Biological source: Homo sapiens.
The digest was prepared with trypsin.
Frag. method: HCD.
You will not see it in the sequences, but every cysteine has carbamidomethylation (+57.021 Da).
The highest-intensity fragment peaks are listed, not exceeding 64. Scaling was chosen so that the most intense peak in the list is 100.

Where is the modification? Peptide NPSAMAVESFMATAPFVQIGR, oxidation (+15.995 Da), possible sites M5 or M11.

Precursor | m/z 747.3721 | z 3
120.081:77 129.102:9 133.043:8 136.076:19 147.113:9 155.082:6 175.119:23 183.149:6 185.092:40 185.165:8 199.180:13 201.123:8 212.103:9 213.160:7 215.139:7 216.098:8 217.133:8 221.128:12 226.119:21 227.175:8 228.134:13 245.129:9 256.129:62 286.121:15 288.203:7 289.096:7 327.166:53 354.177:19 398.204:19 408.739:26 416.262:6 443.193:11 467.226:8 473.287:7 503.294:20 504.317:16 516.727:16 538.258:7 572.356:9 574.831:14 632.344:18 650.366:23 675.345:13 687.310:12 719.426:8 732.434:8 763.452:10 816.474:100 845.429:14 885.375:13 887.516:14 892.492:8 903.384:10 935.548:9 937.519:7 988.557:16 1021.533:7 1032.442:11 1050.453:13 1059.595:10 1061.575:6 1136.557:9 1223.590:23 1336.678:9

It is on M5, making the peptide NPSAM(ox)AVESFMATAPFVQIGR. M5 accounts for b7 at 687.310, b9 at 903.384 and b10 at 1050.453, which M11 cannot do.

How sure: strong
Assignments: y1 175.119; y4 473.287; y5 572.356; y6 719.426; y7 816.474; y7++ 408.739; y8 887.516; y9 988.557; y10 1059.595; b2 212.103; b7 687.310; b9 903.384; b10 1050.453; b9-H2O 885.375; b10-H2O 1032.442; internal PSA 256.129; imm(F) 120.081